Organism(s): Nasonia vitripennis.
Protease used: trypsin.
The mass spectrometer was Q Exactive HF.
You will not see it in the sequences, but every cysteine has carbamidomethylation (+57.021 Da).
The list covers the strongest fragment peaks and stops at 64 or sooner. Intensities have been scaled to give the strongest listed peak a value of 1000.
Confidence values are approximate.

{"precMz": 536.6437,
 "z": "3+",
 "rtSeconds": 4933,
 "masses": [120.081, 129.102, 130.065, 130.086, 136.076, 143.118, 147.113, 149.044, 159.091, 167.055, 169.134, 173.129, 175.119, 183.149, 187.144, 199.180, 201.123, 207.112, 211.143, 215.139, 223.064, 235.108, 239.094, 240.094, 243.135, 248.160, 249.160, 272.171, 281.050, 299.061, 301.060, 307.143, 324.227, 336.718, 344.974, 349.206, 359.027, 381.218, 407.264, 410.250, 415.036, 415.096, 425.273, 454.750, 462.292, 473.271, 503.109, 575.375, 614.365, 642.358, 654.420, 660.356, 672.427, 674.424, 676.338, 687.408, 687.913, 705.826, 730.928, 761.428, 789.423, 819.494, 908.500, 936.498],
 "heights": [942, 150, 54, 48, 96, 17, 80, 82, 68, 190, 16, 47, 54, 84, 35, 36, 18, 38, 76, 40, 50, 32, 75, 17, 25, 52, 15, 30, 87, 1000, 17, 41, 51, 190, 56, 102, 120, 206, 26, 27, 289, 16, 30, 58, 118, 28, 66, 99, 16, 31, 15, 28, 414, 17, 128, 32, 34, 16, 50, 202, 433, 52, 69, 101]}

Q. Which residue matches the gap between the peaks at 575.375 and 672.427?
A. For a gap of 97.052, the match is proline (P), with residue mass 97.053.

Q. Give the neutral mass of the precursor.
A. 1606.909 Da; that is (m/z − 1.00728) times 3.

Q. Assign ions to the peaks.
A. imm. F (120.081), y1-H2O (129.102), y1-NH3 (130.086), y1 (147.113), int(SL-CO) (173.129), int(PL-CO) (183.149), int(LT-CO) (187.144), int(SL) (201.123), a2 (207.112), int(PL) (211.143), int(LT) (215.139), b2 (235.108), y2 (248.160), int(PLL) (324.227), y6++ (336.718), y3 (349.206), y7++ (410.250), int(PLLT) (425.273), y4 (462.292), y5 (575.375), y6-H2O (654.420), y6 (672.427), b6 (676.338), y12++ (687.408), y12++ 13C (687.913), y13++ (730.928), a7 (761.428), b7 (789.423), y7 (819.494), a8 (908.500), b8 (936.498)

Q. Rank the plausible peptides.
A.
- FSLRDGIFPLLTTK 99%

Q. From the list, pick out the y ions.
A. y1, y2, y3, y4, y5, y6, y7, y12 and y13.

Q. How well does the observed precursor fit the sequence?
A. Theory gives m/z 536.6434; the error is then +0.6 ppm.